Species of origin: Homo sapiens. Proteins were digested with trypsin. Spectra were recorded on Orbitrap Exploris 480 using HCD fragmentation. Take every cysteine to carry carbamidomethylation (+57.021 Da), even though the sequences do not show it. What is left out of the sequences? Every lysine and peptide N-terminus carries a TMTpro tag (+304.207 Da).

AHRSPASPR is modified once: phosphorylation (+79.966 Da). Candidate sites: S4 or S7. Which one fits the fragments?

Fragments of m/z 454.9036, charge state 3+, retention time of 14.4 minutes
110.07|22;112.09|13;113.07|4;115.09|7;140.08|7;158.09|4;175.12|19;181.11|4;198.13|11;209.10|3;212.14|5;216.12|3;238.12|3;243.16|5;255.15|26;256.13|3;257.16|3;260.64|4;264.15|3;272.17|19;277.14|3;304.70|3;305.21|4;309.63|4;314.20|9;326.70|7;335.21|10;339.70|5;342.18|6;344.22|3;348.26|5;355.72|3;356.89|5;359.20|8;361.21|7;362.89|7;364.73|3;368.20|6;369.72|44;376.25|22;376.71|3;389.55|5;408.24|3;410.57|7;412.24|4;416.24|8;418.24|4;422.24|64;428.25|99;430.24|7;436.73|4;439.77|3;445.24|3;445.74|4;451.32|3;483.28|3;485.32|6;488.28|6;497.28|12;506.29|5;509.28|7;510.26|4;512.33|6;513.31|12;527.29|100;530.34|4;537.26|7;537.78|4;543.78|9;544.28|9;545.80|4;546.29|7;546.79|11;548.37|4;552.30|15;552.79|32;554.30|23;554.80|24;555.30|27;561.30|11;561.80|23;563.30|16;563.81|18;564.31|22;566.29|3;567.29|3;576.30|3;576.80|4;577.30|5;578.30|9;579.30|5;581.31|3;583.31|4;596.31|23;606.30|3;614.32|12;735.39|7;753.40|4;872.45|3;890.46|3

Site: S4. Peptide: AHRS[+79.9663]PASPR. Fits S4, not S7: y3 at 359.20, y4 at 430.24 and y5 at 527.29.

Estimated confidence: high, 99%
Assigned peaks:
y1 +R	175.12
y2 +P	272.17
y3 +S	359.20
y4 +A	430.24
y5 +P	527.29
y5²⁺	264.15
b1 +A	376.25
b2 +H	513.31
b2²⁺	257.16
b3²⁺ +R	335.21
y1-NH3	158.09
y2-NH3	255.15
y3-NH3	342.18
y5-H2O	509.28
y5-NH3	510.26
y6-H3PO4	596.31
y7-H3PO4²⁺	376.71
y8-H3PO4²⁺	445.24
b3-NH3²⁺	326.70
b4-H3PO4²⁺	369.72
b5-H3PO4²⁺	418.24
b7-H3PO4²⁺	497.28
b7-H2O²⁺	537.26
a1	348.26
a2	485.32
precursor-H3PO4³⁺	422.24
int PAS-H2O	238.12
int PAS	256.13
imm H	110.07
imm R-NH3	112.09
intact tag	305.21